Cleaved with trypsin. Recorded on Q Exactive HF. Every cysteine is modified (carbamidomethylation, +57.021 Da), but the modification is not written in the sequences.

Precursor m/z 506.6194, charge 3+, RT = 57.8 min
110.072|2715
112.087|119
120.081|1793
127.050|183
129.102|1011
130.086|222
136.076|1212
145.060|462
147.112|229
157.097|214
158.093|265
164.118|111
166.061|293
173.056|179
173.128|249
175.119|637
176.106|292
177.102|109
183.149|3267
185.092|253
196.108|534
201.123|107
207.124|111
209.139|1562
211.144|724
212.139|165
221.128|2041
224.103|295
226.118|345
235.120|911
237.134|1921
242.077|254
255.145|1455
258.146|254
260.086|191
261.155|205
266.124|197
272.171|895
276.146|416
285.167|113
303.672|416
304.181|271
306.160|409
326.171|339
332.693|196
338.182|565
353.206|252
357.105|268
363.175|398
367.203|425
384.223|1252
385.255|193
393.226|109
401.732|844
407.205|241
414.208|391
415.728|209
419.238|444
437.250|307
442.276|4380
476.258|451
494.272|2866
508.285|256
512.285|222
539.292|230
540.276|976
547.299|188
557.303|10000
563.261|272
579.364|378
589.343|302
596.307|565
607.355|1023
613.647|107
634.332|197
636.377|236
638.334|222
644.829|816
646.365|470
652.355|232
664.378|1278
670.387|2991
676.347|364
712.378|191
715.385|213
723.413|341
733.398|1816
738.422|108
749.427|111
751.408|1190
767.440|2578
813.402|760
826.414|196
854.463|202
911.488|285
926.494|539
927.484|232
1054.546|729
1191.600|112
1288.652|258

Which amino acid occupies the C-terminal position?
Arginine [R].

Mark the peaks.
[(110.072, "immonium H"), (112.087, "immonium R-NH3"), (127.050, "GS-H2O internal"), (129.102, "VG-CO internal"), (145.060, "GS internal"), (157.097, "VG internal"), (158.093, "y1-NH3"), (173.056, "N[Deamidated]G internal"), (173.128, "VT-CO internal"), (175.119, "y1"), (183.149, "PI-CO internal"), (185.092, "SP internal"), (201.123, "VT internal"), (209.139, "a2"), (211.144, "PI internal"), (237.134, "b2"), (255.145, "y2-NH3"), (258.146, "TVG internal"), (272.171, "y2"), (304.181, "b6++"), (326.171, "PIN[Deamidated] internal"), (332.693, "b7++"), (338.182, "b3"), (367.203, "b8-H2O++"), (384.223, "y7++"), (385.255, "y3"), (415.728, "b9-H2O++"), (419.238, "b4-H2O"), (437.250, "b4"), (442.276, "y4"), (476.258, "b5-H2O"), (494.272, "b5"), (540.276, "y5-NH3"), (557.303, "y5"), (579.364, "a6"), (589.343, "b6-H2O"), (607.355, "b6"), (636.377, "a7"), (646.365, "b7-H2O"), (664.378, "b7"), (670.387, "y6"), (723.413, "a8"), (733.398, "b8-H2O"), (751.408, "b8"), (767.440, "y7"), (854.463, "y8"), (911.488, "y9")]

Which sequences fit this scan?
HVTVGLGSPIN[Deamidated]GIPR
Posterior probability: 99%
Close rivals: none close

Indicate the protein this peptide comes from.
Formate--tetrahydrofolate ligase (fhs, Q59925), residues 176 to 190.

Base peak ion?
The peak at m/z 557.303 is y5: the last 5 residues (NGIPR), charge 1+.

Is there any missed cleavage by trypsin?
Zero missed sites.